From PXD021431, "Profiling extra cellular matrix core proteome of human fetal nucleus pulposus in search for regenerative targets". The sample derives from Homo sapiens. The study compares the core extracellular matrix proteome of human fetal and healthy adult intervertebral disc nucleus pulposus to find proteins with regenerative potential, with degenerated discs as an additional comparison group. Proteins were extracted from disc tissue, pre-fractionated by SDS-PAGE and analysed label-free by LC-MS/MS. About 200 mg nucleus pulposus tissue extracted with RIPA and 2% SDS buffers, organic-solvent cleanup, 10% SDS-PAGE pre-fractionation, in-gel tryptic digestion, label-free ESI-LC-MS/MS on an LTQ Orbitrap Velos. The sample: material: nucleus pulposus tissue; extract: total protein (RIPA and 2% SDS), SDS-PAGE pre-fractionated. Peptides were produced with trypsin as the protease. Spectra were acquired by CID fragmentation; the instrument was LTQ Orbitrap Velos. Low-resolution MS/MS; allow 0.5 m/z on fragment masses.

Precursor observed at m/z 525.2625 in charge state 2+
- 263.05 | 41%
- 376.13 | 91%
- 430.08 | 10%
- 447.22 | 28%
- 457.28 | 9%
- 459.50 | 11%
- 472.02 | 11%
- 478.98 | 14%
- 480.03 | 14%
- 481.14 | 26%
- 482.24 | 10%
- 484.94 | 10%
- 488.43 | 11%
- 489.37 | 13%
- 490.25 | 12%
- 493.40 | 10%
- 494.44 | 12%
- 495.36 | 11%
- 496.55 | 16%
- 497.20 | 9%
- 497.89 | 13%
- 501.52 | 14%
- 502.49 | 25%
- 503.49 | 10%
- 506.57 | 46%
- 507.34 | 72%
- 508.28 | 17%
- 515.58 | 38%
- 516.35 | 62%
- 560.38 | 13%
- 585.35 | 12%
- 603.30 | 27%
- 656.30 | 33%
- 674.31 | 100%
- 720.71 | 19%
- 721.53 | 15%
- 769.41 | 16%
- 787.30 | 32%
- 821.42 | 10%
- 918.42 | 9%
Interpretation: GTETTLALPM[+15.9949]
Confidence: 80%
Next best: GTETTLALP[+15.9949]M, 5%
Matched peaks, taking the likeliest candidate:
263.05  y2
376.13  y3
447.22  y4
516.35  precursor-H2O(2+)
560.38  y5
585.35  b6-H2O
603.30  b6
656.30  b7-H2O
674.31  b7
769.41  b8-H2O
787.30  b8